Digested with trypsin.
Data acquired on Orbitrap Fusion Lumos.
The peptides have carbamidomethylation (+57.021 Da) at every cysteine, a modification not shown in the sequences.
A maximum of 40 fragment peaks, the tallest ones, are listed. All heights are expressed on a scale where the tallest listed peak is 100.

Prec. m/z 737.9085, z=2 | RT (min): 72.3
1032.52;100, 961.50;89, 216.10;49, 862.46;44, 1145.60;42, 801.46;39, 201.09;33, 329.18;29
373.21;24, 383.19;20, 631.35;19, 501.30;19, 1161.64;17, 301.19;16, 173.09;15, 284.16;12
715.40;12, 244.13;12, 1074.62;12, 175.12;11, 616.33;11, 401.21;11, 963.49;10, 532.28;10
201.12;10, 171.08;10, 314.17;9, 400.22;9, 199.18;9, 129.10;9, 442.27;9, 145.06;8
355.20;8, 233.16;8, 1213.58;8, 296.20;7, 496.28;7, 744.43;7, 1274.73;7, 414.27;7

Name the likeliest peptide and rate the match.
1. AELSLVFVDKPEK: 0.99

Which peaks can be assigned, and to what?
y3 (373.21), y4 (501.30), y5 (616.33), y6 (715.40), y7 (862.46), y9 (1074.62), y10 (1161.64), y11 (1274.73), b2 (201.09), b3 (314.17), b4 (401.21), y1-18 (129.10), y3-18 (355.20), b4-18 (383.19), b5-18 (496.28), a2 (173.09)

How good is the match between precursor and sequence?
Calculated m/z: 737.9112; error: -3.7 ppm.